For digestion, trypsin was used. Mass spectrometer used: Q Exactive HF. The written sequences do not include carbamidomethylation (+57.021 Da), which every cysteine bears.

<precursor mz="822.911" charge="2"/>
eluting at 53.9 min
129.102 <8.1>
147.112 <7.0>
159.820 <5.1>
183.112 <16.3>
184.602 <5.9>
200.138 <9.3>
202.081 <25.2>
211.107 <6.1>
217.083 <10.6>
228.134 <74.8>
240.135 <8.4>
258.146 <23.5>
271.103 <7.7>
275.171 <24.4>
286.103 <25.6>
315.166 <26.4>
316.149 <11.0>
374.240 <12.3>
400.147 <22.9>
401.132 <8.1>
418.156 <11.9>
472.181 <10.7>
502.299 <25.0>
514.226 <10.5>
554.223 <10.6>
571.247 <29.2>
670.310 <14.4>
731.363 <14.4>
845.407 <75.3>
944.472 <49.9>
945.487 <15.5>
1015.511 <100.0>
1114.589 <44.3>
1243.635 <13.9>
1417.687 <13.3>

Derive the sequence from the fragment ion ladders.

A precursor at m/z 822.911 with charge 2+ means a neutral mass of 1643.807 Da.

The y-ion series, read from the C-terminus, with a start of 19.018 (water plus a proton):
y1 147.112: +128.094 = K
y2 275.171: +128.059 = Q
y3 374.240: +99.069 = V
y4 502.299: +128.059 = Q
y6 731.363: +229.064 = a gap, perhaps D + N
y7 845.407: +114.044 = N
y8 944.472: +99.065 = V
y9 1015.511: +71.039 = A
y10 1114.589: +99.078 = V
y11 1243.635: +129.046 = E
y13 1417.687: +174.052 = perhaps S + S
Remaining mass between the last y ion and MH+: 227.13 = a gap, perhaps A + R, or L/I + N, or Q + V

The b series is read from the N-terminus and starts from a proton (1.007):
b2 228.134: +227.127 = a gap, perhaps A + R, or L/I + N, or Q + V
b3 315.166: +87.032 = S

b 315.166 plus y 1243.635 differs from the neutral mass plus two protons by 87.02 = S

From these steps alone: (227.127 Da)SSEVAVN(229.064 Da)QVQK.

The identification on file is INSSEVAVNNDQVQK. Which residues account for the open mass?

227.127: IN, 227.127 by calculation
229.064: ND, 229.070 by calculation
Peptide mass: 1643.811 Da (calculated).

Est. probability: 99%
Annotated peaks: 1015.511 y9, 845.407 y7, 228.134 b2, 944.472 y8, 1114.589 y10, 315.166 b3, 202.081 internal-NS, 502.299 y4, 275.171 y2, 258.146 y2-NH3, 731.363 y6, 1243.635 y11, 1417.687 y13, 374.240 y3, 418.156 internal-NSSE, 316.149 internal-SEV, 472.181 internal-NNDQ, 217.083 internal-SE, 200.138 a2, 129.102 y1-H2O, 147.112 y1, 211.107 b2-NH3